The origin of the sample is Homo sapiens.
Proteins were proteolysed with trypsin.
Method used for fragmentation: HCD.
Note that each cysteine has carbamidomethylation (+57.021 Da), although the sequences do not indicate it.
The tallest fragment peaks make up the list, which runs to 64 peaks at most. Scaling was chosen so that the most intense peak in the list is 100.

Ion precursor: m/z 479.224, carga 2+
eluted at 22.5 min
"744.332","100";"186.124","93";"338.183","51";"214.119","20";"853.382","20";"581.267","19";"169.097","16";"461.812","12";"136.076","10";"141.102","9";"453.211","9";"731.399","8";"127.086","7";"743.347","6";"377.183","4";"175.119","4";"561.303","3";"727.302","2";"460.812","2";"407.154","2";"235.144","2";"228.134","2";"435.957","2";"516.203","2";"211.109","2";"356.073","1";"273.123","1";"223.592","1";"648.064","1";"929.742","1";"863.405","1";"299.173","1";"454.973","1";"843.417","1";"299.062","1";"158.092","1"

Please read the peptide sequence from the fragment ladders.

The precursor has m/z 479.224 and charge 2+, which gives a neutral mass of 956.433 Da.

From the C-terminus, the y series, with water plus one proton (19.018) as its origin:
y1 175.119: +156.101 = R
y2 338.183: +163.064 = Y
y3 453.211: +115.028 = maybe D
y4 581.267: +128.056 = Q
y5 744.332: +163.065 = Y
What is left from the last y ion to MH+: 213.11 = a gap, perhaps G + R, or N + V

b series read N-terminus first; origin at a proton (1.007):
b2 214.119: +213.112 = a gap, perhaps G + R, or N + V
b3 377.183: +163.064 = Y

The steps fix <213.112>YQ<115.028>YR, where a mass stands for residues that they leave open.

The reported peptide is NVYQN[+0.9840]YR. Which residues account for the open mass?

213.112 = NV (calculated 213.111)
115.028 = N[+0.9840] (calculated 115.027)
The whole peptide comes to 956.435 Da, against 956.433 measured.

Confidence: high
Explained peaks:
- y1, 175.12
- y2, 338.18
- y3, 453.21
- y4, 581.27
- y5, 744.33
- b2, 214.12
- b3, 377.18
- y1-NH3, 158.09
- y5-NH3, 727.30
- a2, 186.12
- int YQN[+0.9840], 407.15
- Imm-Y, 136.08